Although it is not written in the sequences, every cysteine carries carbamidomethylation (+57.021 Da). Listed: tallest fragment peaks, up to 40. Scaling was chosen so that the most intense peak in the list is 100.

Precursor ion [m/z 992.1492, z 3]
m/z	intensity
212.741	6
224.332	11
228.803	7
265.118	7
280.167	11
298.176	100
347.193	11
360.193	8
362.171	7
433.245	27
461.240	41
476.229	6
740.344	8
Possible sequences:
1) TPVYPTYTPPVRPAVTESYDTYEAEK, probability 0.60
2) anything else, probability 0.40
Fragment ions:
212.741	6	n/a
224.332	11	n/a
228.803	7	n/a
265.118	7	int. TY
280.167	11	b3-H2O
298.176	100	b3
347.193	11	y3
360.193	8	int. PVY
362.171	7	int. YPT
433.245	27	a4
461.240	41	b4
476.229	6	y4
740.344	8	y6

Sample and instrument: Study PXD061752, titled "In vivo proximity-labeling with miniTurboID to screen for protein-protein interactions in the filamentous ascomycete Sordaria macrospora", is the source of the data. Sample species: Sordaria macrospora. Sample conditions: material: mycelium, biotin affinity-enriched proteins; medium: Biomalt maize medium. Proteolytic enzyme: trypsin. Mass spectrometer: Q Exactive HF. Peaks come from MaxQuant's processed lists, in which most multiply charged fragments are given as 1+.